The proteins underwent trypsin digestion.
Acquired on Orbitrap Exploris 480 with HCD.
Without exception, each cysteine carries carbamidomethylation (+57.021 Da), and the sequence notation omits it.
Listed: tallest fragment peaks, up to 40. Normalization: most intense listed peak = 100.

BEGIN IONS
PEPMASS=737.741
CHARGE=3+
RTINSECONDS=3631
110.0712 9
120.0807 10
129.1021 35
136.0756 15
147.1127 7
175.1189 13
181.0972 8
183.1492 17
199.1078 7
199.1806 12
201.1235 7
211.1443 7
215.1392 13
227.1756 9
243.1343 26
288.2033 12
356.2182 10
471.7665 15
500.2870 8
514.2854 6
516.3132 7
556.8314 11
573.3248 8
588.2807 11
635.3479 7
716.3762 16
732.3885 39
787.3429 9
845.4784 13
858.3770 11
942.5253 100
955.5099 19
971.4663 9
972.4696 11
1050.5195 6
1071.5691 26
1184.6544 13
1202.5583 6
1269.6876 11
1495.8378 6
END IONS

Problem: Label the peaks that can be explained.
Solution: 175.1189: y1 | 288.2033: y2 | 516.3132: y4 | 732.3885: y6 | 845.4784: y7 | 942.5253: y8 | 471.7665: y8²⁺ | 1071.5691: y9 | 1184.6544: y10 | 1495.8378: y13 | 588.2807: b6 | 716.3762: b7 | 514.2854: b10²⁺ | 1269.6876: b12 | 635.3479: b12²⁺ | 120.0807: b3-H2O²⁺ | 181.0972: int. PT-H2O | 183.1492: int. PI-CO | 199.1078: int. PT | 199.1806: int. LL-CO | 201.1235: int. IS | 211.1443: int. PI | 215.1392: int. TL | 227.1756: int. LL | 243.1343: int. LE | 356.2182: int. LLE

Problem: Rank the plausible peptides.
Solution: KGAEMAKPTLLEPISEVEIR, 0.99

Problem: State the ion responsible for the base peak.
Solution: At m/z 942.5253 the ion is y8, which denotes the last 8 residues (PISEVEIR), charge 1+.

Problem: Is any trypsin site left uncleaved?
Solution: 1 in total, after K1.

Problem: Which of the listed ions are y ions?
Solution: y1, y2, y4, y6, y7, y8, y9, y10 and y13.

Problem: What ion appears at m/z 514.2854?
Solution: That's b10²⁺ at m/z 514.2854, in other words the first 10 residues (KGAEMAKPTL), charge 2+.